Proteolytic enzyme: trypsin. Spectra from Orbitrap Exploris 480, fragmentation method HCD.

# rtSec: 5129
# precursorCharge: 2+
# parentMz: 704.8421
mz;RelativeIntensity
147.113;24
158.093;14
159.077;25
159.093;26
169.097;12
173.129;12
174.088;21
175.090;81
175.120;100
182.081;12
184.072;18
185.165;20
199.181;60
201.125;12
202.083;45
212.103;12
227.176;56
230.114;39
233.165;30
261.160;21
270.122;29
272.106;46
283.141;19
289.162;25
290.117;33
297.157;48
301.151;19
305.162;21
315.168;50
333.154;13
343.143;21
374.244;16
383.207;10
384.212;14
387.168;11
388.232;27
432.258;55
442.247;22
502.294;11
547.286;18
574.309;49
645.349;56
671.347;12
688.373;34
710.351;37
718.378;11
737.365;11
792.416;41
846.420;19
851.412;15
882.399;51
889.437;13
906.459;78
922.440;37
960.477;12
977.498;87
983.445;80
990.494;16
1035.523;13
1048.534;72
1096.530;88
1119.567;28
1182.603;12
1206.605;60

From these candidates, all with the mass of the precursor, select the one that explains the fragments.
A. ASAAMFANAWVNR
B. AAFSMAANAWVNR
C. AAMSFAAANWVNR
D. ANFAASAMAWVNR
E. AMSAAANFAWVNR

E fits best.

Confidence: 99%
Labelled peaks: 175.120 = y1 | 289.162 = y2 | 388.232 = y3 | 574.309 = y4 | 645.349 = y5 | 792.416 = y6 | 906.459 = y7 | 977.498 = y8 | 1048.534 = y9 | 1119.567 = y10 | 1206.605 = y11 | 290.117 = b3 | 158.093 = y1-NH3 | 889.437 = y7-NH3 | 960.477 = y8-NH3 | 272.106 = b3-H2O | 343.143 = b4-H2O | 175.090 = a2 | 159.077 = internal SA | 212.103 = internal SAA-H2O | 230.114 = internal SAA | 301.151 = internal SAAA | 333.154 = internal ANF | 159.093 = Imm-W